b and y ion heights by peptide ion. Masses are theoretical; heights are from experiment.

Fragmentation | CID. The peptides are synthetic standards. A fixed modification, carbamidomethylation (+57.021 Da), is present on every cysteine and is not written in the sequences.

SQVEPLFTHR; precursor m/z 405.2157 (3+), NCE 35
Mz 216.098; i 17.0; id b2
Mz 280.651; i 4.0; id y4++
Mz 312.178; i 2.0; id y2
Mz 315.166; i 3.0; id b3
Mz 385.719; i 18.0; id y6++
Mz 413.226; i 5.0; id y3
Mz 450.240; i 6.0; id y7++
Mz 499.775; i 100.0; id y8++
Mz 541.262; i 2.0; id b5
Mz 560.294; i 5.0; id y4
Mz 654.346; i 2.0; id b6
Mz 770.431; i 3.0; id y6

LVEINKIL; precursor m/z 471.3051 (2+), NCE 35
Mz 213.160; i 35.0; id b2
Mz 245.186; i 10.0; id y2
Mz 342.202; i 13.0; id b3
Mz 349.216; i 14.0; id b6++
Mz 365.229; i 3.0; id y6++
Mz 373.281; i 3.0; id y3
Mz 405.758; i 71.0; id b7++
Mz 414.763; i 10.0; id y7++
Mz 455.286; i 7.0; id b4
Mz 487.324; i 11.0; id y4
Mz 569.329; i 4.0; id b5
Mz 600.408; i 16.0; id y5
Mz 697.424; i 33.0; id b6
Mz 729.451; i 94.0; id y6
Mz 810.508; i 100.0; id b7
Mz 828.519; i 3.0; id y7

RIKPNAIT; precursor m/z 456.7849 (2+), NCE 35
Mz 233.150; i 2.0; id y2
Mz 270.192; i 7.1; id b2
Mz 305.195; i 4.0; id b5++
Mz 340.714; i 7.1; id b6++
Mz 378.734; i 9.1; id y7++
Mz 397.256; i 100.0; id b7++
Mz 398.287; i 35.4; id b3
Mz 515.282; i 4.0; id y5
Mz 609.383; i 7.1; id b5
Mz 680.420; i 6.1; id b6
Mz 793.504; i 2.0; id b7

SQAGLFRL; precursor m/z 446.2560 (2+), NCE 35
Mz 216.098; i 49.0; id b2
Mz 287.135; i 22.0; id b3
Mz 288.203; i 9.0; id y2
Mz 344.156; i 4.0; id b4
Mz 380.709; i 18.0; id b7++
Mz 402.740; i 3.0; id y7++
Mz 435.271; i 25.0; id y3
Mz 457.241; i 7.0; id b5
Mz 548.355; i 7.0; id y4
Mz 604.309; i 3.0; id b6
Mz 605.377; i 43.0; id y5
Mz 676.414; i 100.0; id y6
Mz 760.410; i 3.0; id b7

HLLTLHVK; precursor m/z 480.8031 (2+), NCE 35
Mz 147.113; i 3.0; id y1
Mz 246.181; i 6.0; id y2
Mz 251.150; i 56.0; id b2
Mz 358.216; i 46.0; id b6++
Mz 364.234; i 5.0; id b3
Mz 383.240; i 4.0; id y3
Mz 407.750; i 13.0; id b7++
Mz 412.274; i 2.0; id y7++
Mz 465.282; i 3.0; id b4
Mz 496.324; i 3.0; id y4
Mz 578.366; i 10.0; id b5
Mz 597.372; i 18.0; id y5
Mz 710.456; i 100.0; id y6
Mz 715.425; i 14.0; id b6
Mz 814.493; i 14.0; id b7
Mz 823.540; i 26.0; id y7

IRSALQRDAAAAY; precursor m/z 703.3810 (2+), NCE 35
Mz 253.118; i 8.0; id y2
Mz 270.192; i 4.0; id b2
Mz 357.224; i 1.0; id b3
Mz 413.256; i 5.0; id b7++
Mz 428.262; i 1.0; id b4
Mz 470.770; i 100.0; id b8++
Mz 506.288; i 4.0; id b9++
Mz 525.272; i 3.0; id y10++
Mz 541.346; i 7.0; id b5
Mz 568.788; i 8.0; id y11++
Mz 577.325; i 10.0; id b11++
Mz 581.257; i 1.0; id y6
Mz 612.844; i 27.0; id b12++
Mz 646.839; i 9.0; id y12++
Mz 669.404; i 7.0; id b6
Mz 737.358; i 2.0; id y7
Mz 825.505; i 2.0; id b7
Mz 865.416; i 3.0; id y8
Mz 940.532; i 1.0; id b8
Mz 978.500; i 3.0; id y9
Mz 1049.537; i 4.0; id y10
Mz 1136.569; i 23.0; id y11

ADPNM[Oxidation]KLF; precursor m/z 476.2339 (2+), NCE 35
Mz 166.086; i 6.0; id y1
Mz 187.071; i 2.0; id b2
Mz 383.202; i 100.0; id y6++
Mz 393.694; i 12.0; id b7++
Mz 440.715; i 2.0; id y7++
Mz 673.297; i 1.0; id b6
Mz 765.396; i 6.0; id y6
Mz 786.381; i 12.0; id b7